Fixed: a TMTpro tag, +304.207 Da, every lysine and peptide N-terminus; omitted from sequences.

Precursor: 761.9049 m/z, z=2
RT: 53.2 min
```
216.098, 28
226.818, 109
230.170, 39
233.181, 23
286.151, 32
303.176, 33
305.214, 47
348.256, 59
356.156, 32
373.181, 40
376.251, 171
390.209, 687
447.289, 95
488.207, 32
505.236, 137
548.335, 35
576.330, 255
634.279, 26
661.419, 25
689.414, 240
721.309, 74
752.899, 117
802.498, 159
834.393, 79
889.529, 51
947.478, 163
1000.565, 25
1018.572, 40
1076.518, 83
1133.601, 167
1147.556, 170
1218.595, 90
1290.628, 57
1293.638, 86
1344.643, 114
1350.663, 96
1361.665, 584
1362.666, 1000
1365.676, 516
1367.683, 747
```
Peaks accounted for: y2+ +QR at 303.18, y3+ +S at 390.21, y4+ +D at 505.24, y5+ +E at 634.28, y6+ +S at 721.31, y7+ +L at 834.39, y8+ +I at 947.48, y9+ +E at 1076.52, y10+ +A at 1147.56, b1+ +A at 376.25, b2+ +A at 447.29, b3+ +E at 576.33, b4+ +I at 689.41, b5+ +L at 802.50, b6+ +S at 889.53, b7+ +E at 1018.57, b8+ +D at 1133.60, y2-NH3+ at 286.15, y3-NH3+ at 373.18, y4-NH3+ at 488.21, b7-H2O+ at 1000.57, a1+ at 348.26, a3+ at 548.34, a4+ at 661.42, precursor-H2O++ at 752.90, int SQ at 216.10, cleaved tag at 305.21
Plausible peptides: {"AAEILSEDSQR": "99%"}
PTMs: only the fixed ones
Monoisotopic mass: 1521.7959 Da
Mass error: -0.5 ppm
Cleavages seen: 9 of 10
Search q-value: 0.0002
From protein: Uncharacterized protein (Bd2738, Q6MJN4)
Location: 294-304
Protein's organism: Bdellovibrio bacteriovorus
Residues whose order the peaks leave open: Q10-R11

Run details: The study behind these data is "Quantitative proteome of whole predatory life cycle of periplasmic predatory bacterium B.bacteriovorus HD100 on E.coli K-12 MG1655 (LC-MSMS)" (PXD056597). Organism of origin: Bdellovibrio bacteriovorus HD100. Digested with trypsin. Acquisition was done on Orbitrap Fusion Lumos.